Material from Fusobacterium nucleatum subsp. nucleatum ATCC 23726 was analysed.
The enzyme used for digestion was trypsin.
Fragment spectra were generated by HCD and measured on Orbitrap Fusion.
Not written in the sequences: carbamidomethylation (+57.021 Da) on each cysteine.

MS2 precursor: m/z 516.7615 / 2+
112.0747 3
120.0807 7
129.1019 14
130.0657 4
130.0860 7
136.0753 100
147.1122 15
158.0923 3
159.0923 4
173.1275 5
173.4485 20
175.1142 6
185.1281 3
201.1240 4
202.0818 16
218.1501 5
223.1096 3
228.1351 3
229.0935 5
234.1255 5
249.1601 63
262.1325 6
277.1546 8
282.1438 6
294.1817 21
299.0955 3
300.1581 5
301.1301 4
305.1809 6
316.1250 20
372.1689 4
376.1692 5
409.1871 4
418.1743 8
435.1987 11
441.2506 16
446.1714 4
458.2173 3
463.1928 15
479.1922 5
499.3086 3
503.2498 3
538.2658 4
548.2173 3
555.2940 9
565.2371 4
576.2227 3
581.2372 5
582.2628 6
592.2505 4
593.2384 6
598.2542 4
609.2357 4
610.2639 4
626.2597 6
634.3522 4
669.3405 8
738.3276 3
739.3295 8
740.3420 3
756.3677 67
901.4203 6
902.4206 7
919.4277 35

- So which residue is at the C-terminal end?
  Lysine, symbol K.

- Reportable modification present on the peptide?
  Nope.

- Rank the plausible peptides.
  IYSNNFFK
Assignment confidence: almost certain, 99%

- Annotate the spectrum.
  120.0807 is F immonium, 129.1019 is y1-H2O+, 130.0860 is y1-NH3+, 136.0753 is Y immonium, 147.1122 is y1+, 202.0818 is internal SN, 229.0935 is internal NN, 249.1601 is a2+, 277.1546 is b2+, 294.1817 is y2+, 316.1250 is internal SNN, 409.1871 is internal NFF, 441.2506 is y3+, 463.1928 is internal SNNF, 479.1922 is internal YSNN, 538.2658 is y4-NH3+, 555.2940 is y4+, 669.3405 is y5+, 739.3295 is b6+, 756.3677 is y6+, 901.4203 is y7-H2O+, 919.4277 is y7+